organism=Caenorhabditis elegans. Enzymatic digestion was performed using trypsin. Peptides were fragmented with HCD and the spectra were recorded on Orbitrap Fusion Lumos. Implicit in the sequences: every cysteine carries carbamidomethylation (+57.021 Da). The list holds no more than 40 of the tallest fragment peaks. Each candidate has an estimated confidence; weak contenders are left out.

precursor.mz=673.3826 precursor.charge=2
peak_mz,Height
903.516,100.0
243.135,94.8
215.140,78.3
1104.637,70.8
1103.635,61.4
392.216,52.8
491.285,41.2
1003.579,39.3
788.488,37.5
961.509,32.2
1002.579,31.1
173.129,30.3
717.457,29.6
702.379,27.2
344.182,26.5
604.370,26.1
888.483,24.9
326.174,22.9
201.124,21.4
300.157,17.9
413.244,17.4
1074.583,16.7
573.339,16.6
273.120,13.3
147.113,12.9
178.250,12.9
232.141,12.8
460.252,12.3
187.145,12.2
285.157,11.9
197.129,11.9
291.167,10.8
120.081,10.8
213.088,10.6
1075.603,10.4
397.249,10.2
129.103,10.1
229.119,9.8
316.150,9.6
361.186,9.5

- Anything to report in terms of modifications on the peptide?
  No modifications to list.

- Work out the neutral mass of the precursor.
  1344.751 Da, from (m/z − 1.00728) × 2.

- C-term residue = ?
  Lysine [K].

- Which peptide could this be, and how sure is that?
  LETVDALLVTGSK (very strong)

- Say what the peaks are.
  y1-H2O at 129.103; y1 at 147.113; internal-TV-CO at 173.129; internal-TV at 201.124; a2 at 215.140; b2 at 243.135; y3 at 291.167; internal-DAL at 300.157; internal-TVD at 316.150; b3-H2O at 326.174; b3 at 344.182; y4 at 392.216; internal-DALL at 413.244; y5 at 491.285; y6 at 604.370; y7 at 717.457; y8 at 788.488; y9 at 903.516; y10 at 1002.579; y10 isotope at 1003.579; y11 at 1103.635; y11 isotope at 1104.637

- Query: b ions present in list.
  b2 and b3.

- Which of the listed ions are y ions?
  y1, y3, y4, y5, y6, y7, y8, y9, y10 and y11.